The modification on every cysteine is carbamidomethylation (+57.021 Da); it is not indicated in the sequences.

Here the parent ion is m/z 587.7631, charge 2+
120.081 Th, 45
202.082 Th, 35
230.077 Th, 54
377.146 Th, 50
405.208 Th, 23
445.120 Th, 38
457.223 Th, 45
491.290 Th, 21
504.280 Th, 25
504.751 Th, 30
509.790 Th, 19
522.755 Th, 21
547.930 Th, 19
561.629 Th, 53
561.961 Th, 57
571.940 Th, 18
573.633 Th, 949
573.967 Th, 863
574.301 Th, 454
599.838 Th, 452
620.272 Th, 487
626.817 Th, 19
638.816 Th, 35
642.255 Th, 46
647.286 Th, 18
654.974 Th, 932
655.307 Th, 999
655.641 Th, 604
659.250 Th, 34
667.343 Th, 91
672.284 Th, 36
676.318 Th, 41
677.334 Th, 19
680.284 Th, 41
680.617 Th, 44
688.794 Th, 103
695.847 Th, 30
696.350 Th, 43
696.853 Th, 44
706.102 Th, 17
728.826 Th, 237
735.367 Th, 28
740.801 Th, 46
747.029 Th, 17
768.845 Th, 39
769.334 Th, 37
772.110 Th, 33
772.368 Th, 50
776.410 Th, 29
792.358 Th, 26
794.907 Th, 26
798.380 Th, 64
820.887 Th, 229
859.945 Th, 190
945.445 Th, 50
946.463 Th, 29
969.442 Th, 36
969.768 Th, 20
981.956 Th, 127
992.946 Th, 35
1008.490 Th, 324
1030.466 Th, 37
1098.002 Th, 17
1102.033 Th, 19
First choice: NDFMYVTER, probability 0.90
Monoisotopic mass: 1173.5125 Da | Error: -0.7 ppm | Share of listed intensity explained: 5% | Bonds covered: 5 of 8 | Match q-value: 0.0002 | Taxon: Rattus norvegicus | Measured neutral mass: 1173.512 Da | Order not shown by the fragments: N1-D2, T7-R9
Fragment assignments:
120.081 Th, 45 <imm(F)>
202.082 Th, 35 <a2>
230.077 Th, 54 <b2>
377.146 Th, 50 <b3>
405.208 Th, 23 <y3>
445.120 Th, 38 <n/a>
457.223 Th, 45 <n/a>
491.290 Th, 21 <n/a>
504.280 Th, 25 <y4>
504.751 Th, 30 <n/a>
509.790 Th, 19 <n/a>
522.755 Th, 21 <n/a>
547.930 Th, 19 <n/a>
561.629 Th, 53 <n/a>
561.961 Th, 57 <n/a>
571.940 Th, 18 <n/a>
573.633 Th, 949 <n/a>
573.967 Th, 863 <n/a>
574.301 Th, 454 <n/a>
599.838 Th, 452 <n/a>
620.272 Th, 487 <n/a>
626.817 Th, 19 <n/a>
638.816 Th, 35 <n/a>
642.255 Th, 46 <n/a>
647.286 Th, 18 <n/a>
654.974 Th, 932 <n/a>
655.307 Th, 999 <n/a>
655.641 Th, 604 <n/a>
659.250 Th, 34 <n/a>
667.343 Th, 91 <y5>
672.284 Th, 36 <n/a>
676.318 Th, 41 <n/a>
677.334 Th, 19 <n/a>
680.284 Th, 41 <n/a>
680.617 Th, 44 <n/a>
688.794 Th, 103 <n/a>
695.847 Th, 30 <n/a>
696.350 Th, 43 <n/a>
696.853 Th, 44 <n/a>
706.102 Th, 17 <n/a>
728.826 Th, 237 <n/a>
735.367 Th, 28 <n/a>
740.801 Th, 46 <n/a>
747.029 Th, 17 <n/a>
768.845 Th, 39 <n/a>
769.334 Th, 37 <n/a>
772.110 Th, 33 <n/a>
772.368 Th, 50 <n/a>
776.410 Th, 29 <n/a>
792.358 Th, 26 <n/a>
794.907 Th, 26 <n/a>
798.380 Th, 64 <y6>
820.887 Th, 229 <n/a>
859.945 Th, 190 <n/a>
945.445 Th, 50 <y7>
946.463 Th, 29 <n/a>
969.442 Th, 36 <n/a>
969.768 Th, 20 <n/a>
981.956 Th, 127 <n/a>
992.946 Th, 35 <n/a>
1008.490 Th, 324 <n/a>
1030.466 Th, 37 <n/a>
1098.002 Th, 17 <n/a>
1102.033 Th, 19 <n/a>

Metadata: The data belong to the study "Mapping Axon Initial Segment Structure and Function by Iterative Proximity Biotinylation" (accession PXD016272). Sample source (organism): Rattus norvegicus. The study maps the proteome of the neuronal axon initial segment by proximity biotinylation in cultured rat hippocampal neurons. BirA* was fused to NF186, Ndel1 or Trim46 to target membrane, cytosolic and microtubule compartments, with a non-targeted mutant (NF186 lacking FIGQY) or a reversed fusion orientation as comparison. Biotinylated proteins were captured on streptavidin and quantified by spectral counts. Sample conditions: strain: Sprague-Dawley; material: primary hippocampal neurons; extract: streptavidin pull-down of biotinylated proteins. Proteolysis was carried out with trypsin. Spectra were acquired by HCD fragmentation.